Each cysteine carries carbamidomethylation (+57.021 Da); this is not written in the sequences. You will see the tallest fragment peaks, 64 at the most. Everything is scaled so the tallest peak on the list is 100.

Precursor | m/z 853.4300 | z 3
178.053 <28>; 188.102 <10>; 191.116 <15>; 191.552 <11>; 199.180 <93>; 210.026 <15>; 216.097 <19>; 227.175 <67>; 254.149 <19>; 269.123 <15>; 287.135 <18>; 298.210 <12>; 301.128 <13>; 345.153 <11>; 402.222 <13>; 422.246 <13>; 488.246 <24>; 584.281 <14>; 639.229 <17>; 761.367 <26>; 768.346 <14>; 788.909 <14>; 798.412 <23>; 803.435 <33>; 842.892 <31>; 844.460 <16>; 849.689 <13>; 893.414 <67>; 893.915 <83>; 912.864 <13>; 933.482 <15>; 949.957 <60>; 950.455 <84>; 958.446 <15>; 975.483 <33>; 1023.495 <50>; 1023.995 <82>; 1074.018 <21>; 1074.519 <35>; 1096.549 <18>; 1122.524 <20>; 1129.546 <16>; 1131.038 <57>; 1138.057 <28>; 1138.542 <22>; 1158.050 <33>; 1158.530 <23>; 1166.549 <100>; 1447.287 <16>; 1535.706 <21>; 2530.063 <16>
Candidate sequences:
* ILANTFITYTTQTDGDTRELER 90%
PTMs: none | Calculated monoisotopic mass: 2557.2660 Da | Precursor error: +0.8 ppm | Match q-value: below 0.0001 | From protein: NF-X1-type zinc finger protein NFXL1 (NFXL1, Q6ZNB6) | Taxon: Homo sapiens | Observed mass: 2557.268 Da | Order not fixed by the main ion series: T10-D14, G15-D16, T17-R22
Interpreted peaks:
| m/z | ion |
|---|---|
| 188.10 | int(NT-CO) |
| 199.18 | a2 |
| 216.10 | int(NT) |
| 227.18 | b2 |
| 287.14 | y2-NH3 |
| 298.21 | b3 |
| 402.22 | y6^2 |
| 488.25 | y8^2 |
| 761.37 | y13^2 |
| 803.44 | y6 |
| 842.89 | y14^2 |
| 893.41 | y15^2 |
| 893.92 | y15^2 iso1 |
| 949.96 | y16^2 |
| 950.46 | y16^2 iso1 |
| 958.45 | y8-NH3 |
| 975.48 | y8 |
| 1023.50 | y17^2 |
| 1024.00 | y17^2 iso1 |
| 1074.02 | y18^2 |
| 1074.52 | y18^2 iso1 |
| 1122.52 | y19-NH3^2 |
| 1131.04 | y19^2 |
| 1158.05 | y20-NH3^2 |
| 1166.55 | y20^2 |

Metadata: Organisms in this study: Homo sapiens and Mus musculus. Proteins were subjected to digestion with trypsin. Source instrument: Q Exactive.